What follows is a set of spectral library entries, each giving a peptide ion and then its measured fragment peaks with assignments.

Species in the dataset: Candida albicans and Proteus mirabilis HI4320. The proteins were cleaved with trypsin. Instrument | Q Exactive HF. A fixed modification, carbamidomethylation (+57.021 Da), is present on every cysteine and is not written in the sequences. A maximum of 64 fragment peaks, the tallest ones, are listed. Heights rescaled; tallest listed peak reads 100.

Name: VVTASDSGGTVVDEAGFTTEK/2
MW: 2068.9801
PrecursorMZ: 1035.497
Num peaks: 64
120.081 15 imm(F)
129.102 19 y1-H2O
130.086 12 y1-NH3
145.097 30 internal TA-CO
147.113 13 y1
171.149 100 a2
173.092 47 internal TA
183.113 12 internal VT-H2O
185.091 8
199.144 92 b2
201.123 16 internal VT
203.066 11 internal SD
209.103 13
240.134 13
242.113 13 internal TAS-H2O
254.148 11 internal VTA-H2O
256.165 9
258.144 24 y2-H2O
260.123 19 internal TAS
272.161 11 internal VTA
276.155 18 y2
282.180 54 b3-H2O
285.119 11
290.096 11 internal SDS
300.190 36 b3
334.139 9
341.182 13
353.217 25 b4-H2O
357.140 13
371.228 9 b4
373.133 9 internal DEAG
375.150 20 internal TASD
375.220 9
377.203 35 y3
384.186 9
460.233 8 y4-H2O
478.249 61 y4
487.179 9
499.215 8
530.260 8
548.274 9
558.217 11
586.245 12
625.319 26 y5
635.370 8
657.280 10
659.262 9
682.338 70 y6
753.374 44 y7
857.392 8 b10-H2O
864.404 12 y8-H2O
882.425 40 y8
883.417 14
997.442 44 y9
1096.514 35 y10
1195.573 19 y11
1196.562 10
1296.631 10 y12
1353.647 12 y13
1410.655 14 y14
1497.682 10
1498.679 11
1612.735 8 y16
1699.761 10 y17
Assignment confidence: 99%

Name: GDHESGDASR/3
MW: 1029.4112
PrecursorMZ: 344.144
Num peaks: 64
124.039 7
127.050 20
127.087 10
129.102 86
130.051 7
130.061 16
130.087 37
141.065 9 internal AS-H2O
143.118 21
144.065 6
145.060 9 a2
147.112 47
156.076 8
158.092 44 y1-NH3
159.076 24 internal AS
171.148 6
174.992 16
175.119 90 y1
187.107 11
200.139 6
207.088 8
216.795 11
218.150 42
225.096 9 internal DH-CO
236.066 12
239.113 6 internal HE-CO
241.129 8
245.124 25 y2-NH3
251.059 17
253.092 30 internal DH
262.151 97 y2
267.110 19 internal HE
268.138 6
277.061 8
282.119 10 a3
292.103 28
310.113 30 b3
315.175 18 y3-H2O
317.218 15
333.187 100 y3
336.129 10
373.182 14
382.134 10 internal DHE
392.213 6
393.153 8
421.147 9 b4-H2O
430.205 12 y4-H2O
439.156 14 b4
448.216 25 y4
451.163 8
459.229 13
472.250 8
487.227 28 y5-H2O
489.265 16
490.169 9
505.236 8 y5
508.177 8 b5-H2O
518.259 7
526.189 7 b5
532.282 13
565.201 7 b6-H2O
583.206 6 b6
588.273 25
616.262 25
Assignment confidence: 99%

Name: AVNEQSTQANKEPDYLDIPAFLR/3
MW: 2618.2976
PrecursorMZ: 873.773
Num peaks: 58
120.081 31 imm(F)
129.102 31
130.049 9
136.076 72 imm(Y)
143.118 43 a2
147.076 35
169.097 16 internal PA
171.112 32 b2
175.118 39 y1
183.149 23 internal IP-CO
185.092 16 internal PD-CO
185.129 10
189.852 9
190.698 8
200.139 17
201.123 14 internal LD-CO
203.121 23
209.092 9
211.144 39 internal IP
213.086 25 internal PD
216.097 18 internal QS
226.082 17 internal NE-H2O
229.118 9 internal LD
231.114 18
237.123 11
240.133 10
244.092 26 internal NE
260.160 16
285.154 20 b3
288.203 10 y2
306.145 30
314.181 11 internal ANK
316.164 34 internal PAF
343.154 10
357.213 78
372.148 16 internal NEQ
376.150 17 internal PDY
405.214 11
414.197 10 b4
419.227 19
430.238 13
438.236 9
461.232 10
502.258 12
542.253 11 b5
586.341 19
603.361 100 y5
604.264 12
691.021 9
716.444 95 y6
731.328 9
831.469 40 y7
899.486 11
944.555 22 y8
965.442 9
1107.616 19 y9
1319.692 53 y11
2341.985 10
Assignment confidence: 99%

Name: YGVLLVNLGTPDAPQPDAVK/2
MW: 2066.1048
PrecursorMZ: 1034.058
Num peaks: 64
120.081 13
129.103 23 y1-H2O
136.076 30 imm(Y)
147.113 15 y1
175.119 8
185.164 10
199.181 13
213.088 17
213.160 17
216.098 50
216.391 9
221.092 36 b2
226.119 33
227.175 20
228.135 12
238.119 9 internal GTP-H2O
249.160 10
256.131 10 internal GTP
261.158 9
270.181 27 internal GVL
275.140 16
277.154 7
281.125 8
281.223 9
284.124 42 internal PDA
289.154 10
299.136 15
315.167 13
317.218 10 y3
320.161 82 b3
327.202 10 internal LVN
334.177 10
355.198 14
357.250 25
370.173 20
383.192 24 internal PDAV
383.265 17 internal GVLL
388.225 28
405.249 27 a4
433.245 43 b4
440.286 9 internal LLVN
447.260 13
468.287 12
487.293 10
501.308 20
504.320 9
509.237 25 internal PDAPQ
518.336 24 a5
529.299 100 y5
546.327 18 b5
608.304 11 internal PQPDAV
684.405 10
685.408 13
721.311 8
730.397 9
754.407 57 y7
792.347 7
825.447 48 y8
1037.528 50 y10
1170.627 7
1177.638 8
1195.595 24 y12
1422.728 10 y14
1423.702 9
Assignment confidence: 99%